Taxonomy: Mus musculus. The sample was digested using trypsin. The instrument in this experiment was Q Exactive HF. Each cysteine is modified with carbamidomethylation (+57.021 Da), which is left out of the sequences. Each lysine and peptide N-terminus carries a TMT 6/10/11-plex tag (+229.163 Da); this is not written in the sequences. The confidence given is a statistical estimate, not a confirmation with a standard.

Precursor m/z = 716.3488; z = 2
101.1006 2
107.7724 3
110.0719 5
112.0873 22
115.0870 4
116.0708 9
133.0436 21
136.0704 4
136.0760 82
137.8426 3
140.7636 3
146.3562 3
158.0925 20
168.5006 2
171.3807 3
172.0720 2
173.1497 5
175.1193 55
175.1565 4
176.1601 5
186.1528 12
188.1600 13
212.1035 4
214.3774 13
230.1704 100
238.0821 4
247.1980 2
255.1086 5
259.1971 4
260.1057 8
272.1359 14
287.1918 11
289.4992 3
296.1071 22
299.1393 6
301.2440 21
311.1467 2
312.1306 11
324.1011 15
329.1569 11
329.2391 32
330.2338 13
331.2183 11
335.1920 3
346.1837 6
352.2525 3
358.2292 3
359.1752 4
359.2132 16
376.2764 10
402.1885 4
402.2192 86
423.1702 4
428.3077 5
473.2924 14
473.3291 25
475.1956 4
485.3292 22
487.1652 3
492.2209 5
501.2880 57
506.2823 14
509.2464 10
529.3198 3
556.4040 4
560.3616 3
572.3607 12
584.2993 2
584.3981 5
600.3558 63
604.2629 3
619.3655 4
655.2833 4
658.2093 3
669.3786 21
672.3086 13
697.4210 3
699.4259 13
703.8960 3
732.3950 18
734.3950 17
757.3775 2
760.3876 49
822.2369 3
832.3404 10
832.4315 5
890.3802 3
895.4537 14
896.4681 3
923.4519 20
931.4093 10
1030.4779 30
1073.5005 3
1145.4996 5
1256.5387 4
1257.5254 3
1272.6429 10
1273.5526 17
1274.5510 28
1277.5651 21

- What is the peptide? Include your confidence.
  GDVVCYYGNR (prob. 99%)

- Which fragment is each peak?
  175.1193 = y1+ | 346.1837 = y3+ | 509.2464 = y4+ | 672.3086 = y5+ | 832.3404 = y6+ | 931.4093 = y7+ | 1030.4779 = y8+ | 1145.4996 = y9+ | 287.1918 = b1+ | 402.2192 = b2+ | 501.2880 = b3+ | 600.3558 = b4+ | 760.3876 = b5+ | 923.4519 = b6+ | 158.0925 = y1-NH3+ | 272.1359 = y2-NH3+ | 329.1569 = y3-NH3+ | 492.2209 = y4-NH3+ | 655.2833 = y5-NH3+ | 259.1971 = a1+ | 473.2924 = a3+ | 572.3607 = a4+ | 732.3950 = a5+ | 895.4537 = a6+ | 172.0720 = GN internal | 260.1057 = VC internal | 296.1071 = CY-CO internal | 324.1011 = CY internal | 359.1752 = VVC internal | 423.1702 = VCY internal | 487.1652 = CYY internal | 112.0873 = immonium R-NH3 | 133.0436 = immonium C(cam) | 136.0760 = immonium Y | 230.1704 = intact tag
Likely interfering peptide: EFIDHSPK [z=2] - 376.2764 = y1+ | 473.3291 = y2+ | 506.2823 = b2+ | 560.3616 = y3+ | 619.3655 = b3+ | 697.4210 = y4+ | 734.3950 = b4+